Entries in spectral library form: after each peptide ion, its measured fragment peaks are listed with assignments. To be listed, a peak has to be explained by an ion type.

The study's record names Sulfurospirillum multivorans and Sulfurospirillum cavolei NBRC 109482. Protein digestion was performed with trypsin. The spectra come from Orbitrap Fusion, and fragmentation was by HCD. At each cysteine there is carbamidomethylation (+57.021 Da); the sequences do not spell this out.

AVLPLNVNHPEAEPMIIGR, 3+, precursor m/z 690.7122
143.118 51 a2
171.113 73 b2
175.119 4 y1
183.149 26 LP-CO internal
211.144 14 LP internal
227.103 4 PE internal
232.141 5 y2
252.109 5 NH internal
284.197 12 b3
325.187 15 PLN internal
343.705 9 y6²⁺
345.225 6 y3
424.256 6 PLNV internal
427.183 4 PEAE internal
458.309 6 y4
465.221 5 NVNH internal
538.299 8 PLNVN internal
556.793 15 y10²⁺
589.351 3 y5
596.315 34 y16³⁺
616.317 3 y11-H2O²⁺
625.323 7 y11²⁺
634.010 7 y17³⁺
675.359 29 PLNVNH internal
682.344 7 y12²⁺
686.403 34 y6
731.879 6 y13²⁺
780.388 5 y14-NH3²⁺
788.900 37 y14²⁺
815.446 6 y7
836.931 3 y15-NH3²⁺
845.443 27 y15²⁺
885.457 12 y16-NH3²⁺
886.482 10 y8
893.969 100 y16²⁺
950.511 16 y17²⁺
1015.526 5 y9
1112.578 62 y10
1249.639 8 y11
1363.682 7 y12
ID confidence: firm, 99%

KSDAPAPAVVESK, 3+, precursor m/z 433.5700
129.103 19 y1-H2O
130.087 6 y1-NH3
141.103 25 AP-CO internal
143.118 8 AV-CO internal
147.113 11 y1
169.098 36 AP internal
171.113 9 AV internal
171.150 6 VV-CO internal
198.124 3 b2-H2O
199.108 3 b2-NH3
199.145 6 VV internal
201.124 2 VE-CO internal
216.135 11 b2
229.119 7 VE internal
234.145 53 y2
250.130 8 b5²⁺
268.166 24 PAV internal
270.182 5 AVV internal
274.104 3 SDA internal
284.125 2 DAP internal
313.152 5 b3-H2O
316.151 3 VES internal
328.188 3 VVE internal
331.162 5 b3
334.175 2 b7²⁺
345.178 25 y3-H2O
355.162 5 DAPA internal
363.189 21 y3
365.212 44 y7²⁺
367.235 9 PAVV internal
371.157 2 SDAP internal
374.204 4 a4
384.189 12 b4-H2O
385.173 3 b4-NH3
399.225 3 AVVE internal
402.199 100 b4
444.247 3 y4-H2O
462.258 36 y4
481.242 4 b5-H2O
496.278 9 PAVVE internal
499.253 9 b5
542.296 17 a6
552.280 8 b6-H2O
561.327 39 y5
570.290 68 b6
583.311 2 PAVVES internal
632.364 45 y6
729.417 33 y7
738.381 11 b8
ID confidence: firm, 99%

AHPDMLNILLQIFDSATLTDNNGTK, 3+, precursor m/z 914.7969
110.071 14 imm. H
120.081 47 imm. F
129.102 53 y1-H2O
147.113 20 y1
199.180 12 IL-CO internal
209.103 26 b2
227.175 19 IL internal
242.150 56 LQ internal
305.182 16 y3
355.234 14 LLQ internal
446.721 36 b8²⁺
472.259 11 MLNI internal
503.263 42 b9²⁺
533.268 28 y5
559.805 32 b10²⁺
648.296 29 y6
684.339 15 PDMLNI internal
749.342 85 y7
779.350 36 b7
844.413 11 y8-H2O
862.427 50 y8
892.435 100 b8
963.474 70 y9
1005.518 64 b9
1034.510 26 y10
1118.603 36 b10
1121.546 37 y11
1218.562 13 y12-H2O
1236.572 46 y12
1246.666 35 b11
1359.744 12 b12
1360.752 19 b12 iso1
1383.636 43 y13
1496.724 15 y14
ID confidence: firm, 99%